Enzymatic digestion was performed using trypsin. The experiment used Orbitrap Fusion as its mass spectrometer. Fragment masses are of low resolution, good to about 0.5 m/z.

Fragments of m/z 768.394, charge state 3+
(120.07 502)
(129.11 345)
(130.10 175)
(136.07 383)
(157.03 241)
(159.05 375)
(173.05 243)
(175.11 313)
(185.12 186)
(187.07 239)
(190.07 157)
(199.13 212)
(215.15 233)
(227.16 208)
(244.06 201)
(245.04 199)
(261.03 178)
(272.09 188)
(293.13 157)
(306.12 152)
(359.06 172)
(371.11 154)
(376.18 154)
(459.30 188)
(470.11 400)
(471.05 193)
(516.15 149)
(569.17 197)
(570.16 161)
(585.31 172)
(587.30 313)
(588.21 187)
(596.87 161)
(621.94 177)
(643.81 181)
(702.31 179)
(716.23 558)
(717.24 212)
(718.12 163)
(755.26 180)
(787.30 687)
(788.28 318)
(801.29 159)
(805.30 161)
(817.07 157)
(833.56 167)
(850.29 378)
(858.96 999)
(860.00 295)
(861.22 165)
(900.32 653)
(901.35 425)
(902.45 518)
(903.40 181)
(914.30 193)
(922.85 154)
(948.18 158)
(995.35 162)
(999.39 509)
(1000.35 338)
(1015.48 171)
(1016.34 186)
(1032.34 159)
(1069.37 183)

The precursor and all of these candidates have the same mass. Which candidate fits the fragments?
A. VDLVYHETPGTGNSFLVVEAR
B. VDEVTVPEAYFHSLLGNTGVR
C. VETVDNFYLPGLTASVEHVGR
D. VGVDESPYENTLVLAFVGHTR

Answer: D, VGVDESPYENTLVLAFVGHTR. For the b and y ions, the match counts are 4 for A, 7 for B, 3 for C and 13 for D.

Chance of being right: 99%
Explained peaks: 120.07: immonium F | 129.11: a2 | 136.07: immonium Y | 157.03: b2 or y1-H2O | 175.11: y1 | 371.11: b4 | 470.11: y4 | 569.17: y5 | 587.30: b6 or b11-H2O++ | 643.81: b12-H2O++ | 702.31: b13++ | 716.23: y6 | 717.24: y6 isotope | 787.30: y7 | 788.28: y7 isotope | 858.96: y15++ | 900.32: y8 | 901.35: y8 isotope | 902.45: y16++ | 999.39: y9 | 1000.35: y9 isotope